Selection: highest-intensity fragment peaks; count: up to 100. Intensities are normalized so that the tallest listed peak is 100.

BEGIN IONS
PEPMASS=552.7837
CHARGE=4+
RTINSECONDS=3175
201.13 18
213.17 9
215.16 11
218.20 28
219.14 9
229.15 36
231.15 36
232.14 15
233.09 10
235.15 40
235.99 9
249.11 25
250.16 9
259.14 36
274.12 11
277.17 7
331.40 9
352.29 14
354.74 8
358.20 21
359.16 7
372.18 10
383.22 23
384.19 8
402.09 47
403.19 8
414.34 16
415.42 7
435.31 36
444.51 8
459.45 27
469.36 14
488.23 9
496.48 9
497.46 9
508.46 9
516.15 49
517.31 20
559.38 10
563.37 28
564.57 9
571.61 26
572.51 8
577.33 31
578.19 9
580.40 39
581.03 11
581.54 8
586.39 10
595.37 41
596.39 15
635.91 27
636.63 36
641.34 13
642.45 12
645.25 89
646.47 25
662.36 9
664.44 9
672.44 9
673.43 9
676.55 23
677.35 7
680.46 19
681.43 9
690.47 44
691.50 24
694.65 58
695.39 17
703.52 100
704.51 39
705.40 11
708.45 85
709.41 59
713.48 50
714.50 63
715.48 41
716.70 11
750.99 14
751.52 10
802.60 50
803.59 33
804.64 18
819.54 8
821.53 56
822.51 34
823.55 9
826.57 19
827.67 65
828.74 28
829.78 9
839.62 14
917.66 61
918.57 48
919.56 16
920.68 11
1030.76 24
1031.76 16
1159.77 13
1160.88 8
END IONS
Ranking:
1) HPSADSLLVEEIDVGEDKVR (prob. 99%)
Chemical formula: C94H154N26O35
Calculated monoisotopic mass: 2207.1070 Da
Precursor mass error: -0.6 ppm
Cleavages seen: 10 of 19
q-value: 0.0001
Measured neutral mass: 2207.106 Da
Residues the ladder does not order: H1-P2, S3-S6, G15-R20
Peak annotations: 703.52 (y6), 645.25 (y11^2), 708.45 (b7), 917.66 (y8), 694.65 (y12^2), 821.53 (b8), 802.60 (y7), 690.47 (b7-H2O), 595.37 (b6), 235.15 (b2), 704.51 (y6+i), 580.40 (y10^2), 822.51 (b8+i), 803.59 (y7+i), 577.33 (b6-H2O), 459.45 (y8^2), 691.50 (b7-H2O+i), 1030.76 (y9), 680.46 (a7), 1031.76 (y9+i), 596.39 (b6+i), 352.29 (y6^2), 750.99 (y13^2), 1159.77 (y10), 578.19 (b6-H2O+i), 354.74 (b7^2), 1160.88 (y10+i)

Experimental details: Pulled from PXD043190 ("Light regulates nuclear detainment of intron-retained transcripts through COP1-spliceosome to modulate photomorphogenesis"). The sample material stems from Arabidopsis thaliana. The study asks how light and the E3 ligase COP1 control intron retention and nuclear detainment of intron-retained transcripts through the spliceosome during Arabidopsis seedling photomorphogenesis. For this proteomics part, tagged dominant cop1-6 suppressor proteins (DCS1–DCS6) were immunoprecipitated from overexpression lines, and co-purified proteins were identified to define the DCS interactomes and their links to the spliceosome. Conditions of this sample: genotype: DCS4 overexpression (Flag tag); treatment: immunoprecipitation bait DCS4 (Flag tag). Protein digestion was performed with trypsin. Spectra were recorded on Orbitrap Fusion using HCD fragmentation. Low-resolution MS/MS; allow 0.5 m/z on fragment masses.